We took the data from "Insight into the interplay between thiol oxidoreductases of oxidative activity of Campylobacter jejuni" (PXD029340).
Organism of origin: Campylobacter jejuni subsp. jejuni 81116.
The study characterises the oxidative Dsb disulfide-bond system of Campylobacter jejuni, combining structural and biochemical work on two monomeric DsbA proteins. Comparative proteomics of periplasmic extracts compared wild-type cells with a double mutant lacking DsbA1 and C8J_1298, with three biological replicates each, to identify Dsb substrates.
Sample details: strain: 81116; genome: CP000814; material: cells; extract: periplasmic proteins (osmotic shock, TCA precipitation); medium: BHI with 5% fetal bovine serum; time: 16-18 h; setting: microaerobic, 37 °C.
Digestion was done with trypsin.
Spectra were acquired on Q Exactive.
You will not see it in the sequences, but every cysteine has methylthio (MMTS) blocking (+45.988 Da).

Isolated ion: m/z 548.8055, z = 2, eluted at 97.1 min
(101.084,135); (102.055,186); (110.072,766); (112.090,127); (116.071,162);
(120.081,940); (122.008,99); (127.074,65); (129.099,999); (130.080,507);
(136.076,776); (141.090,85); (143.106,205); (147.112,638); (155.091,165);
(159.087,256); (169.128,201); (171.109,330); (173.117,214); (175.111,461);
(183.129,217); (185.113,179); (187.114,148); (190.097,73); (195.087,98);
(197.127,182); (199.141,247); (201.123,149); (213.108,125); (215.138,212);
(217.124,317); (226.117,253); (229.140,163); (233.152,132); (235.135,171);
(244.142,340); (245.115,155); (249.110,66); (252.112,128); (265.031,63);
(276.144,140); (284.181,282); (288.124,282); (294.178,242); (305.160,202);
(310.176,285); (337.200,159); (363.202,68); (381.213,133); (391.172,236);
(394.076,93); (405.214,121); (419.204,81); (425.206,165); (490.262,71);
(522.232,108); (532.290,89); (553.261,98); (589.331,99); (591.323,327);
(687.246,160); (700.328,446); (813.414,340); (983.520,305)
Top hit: IGIIFQDYK [0.99]
Mods: none | Chemical formula: C53H81N11O14 | Explained intensity: 28% | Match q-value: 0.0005 | Neutral mass: 1095.596 Da | Residues whose order the peaks leave open: none
Marked peaks: y1 +K 147.112, y2 +Y 310.176, y3 +D 425.206, y4 +Q 553.261, y5 +F 700.328, y6 +I 813.414, y8 +GI 983.520, b2 +IG 171.109, F immonium 120.081, Y immonium 136.076